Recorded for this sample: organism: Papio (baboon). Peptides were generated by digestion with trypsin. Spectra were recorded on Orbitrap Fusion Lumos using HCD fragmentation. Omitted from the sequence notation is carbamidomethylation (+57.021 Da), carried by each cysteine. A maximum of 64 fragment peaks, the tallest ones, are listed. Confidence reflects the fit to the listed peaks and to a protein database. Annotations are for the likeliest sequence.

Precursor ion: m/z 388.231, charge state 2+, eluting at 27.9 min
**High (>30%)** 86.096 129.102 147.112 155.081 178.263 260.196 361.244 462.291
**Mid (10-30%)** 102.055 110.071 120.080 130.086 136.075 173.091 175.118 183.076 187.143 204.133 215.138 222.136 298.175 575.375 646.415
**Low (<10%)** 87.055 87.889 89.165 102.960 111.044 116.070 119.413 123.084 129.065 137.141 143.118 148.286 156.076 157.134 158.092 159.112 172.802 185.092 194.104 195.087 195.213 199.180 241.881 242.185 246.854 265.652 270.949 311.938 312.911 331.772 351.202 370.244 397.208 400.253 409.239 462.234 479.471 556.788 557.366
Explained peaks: immonium L/I = 86.096; y4 = 462.291; y1 = 147.112; y3 = 361.244; y1-H2O = 129.102; y2 = 260.196; y5 = 575.375; int LT-CO = 187.143; y1-NH3 = 130.086; b2-H2O = 183.076; a2 = 173.091; int LT = 215.138; a1 = 102.055; y6 = 646.415; b4-H2O = 397.208; y5-H2O = 557.366; y2-H2O = 242.185
What it could be:
#1 EALTTLK | 99%
Intensity explained: 56%
Backbone bonds with an ion: 6 of 6
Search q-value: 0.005
Residues whose order the peaks leave open: none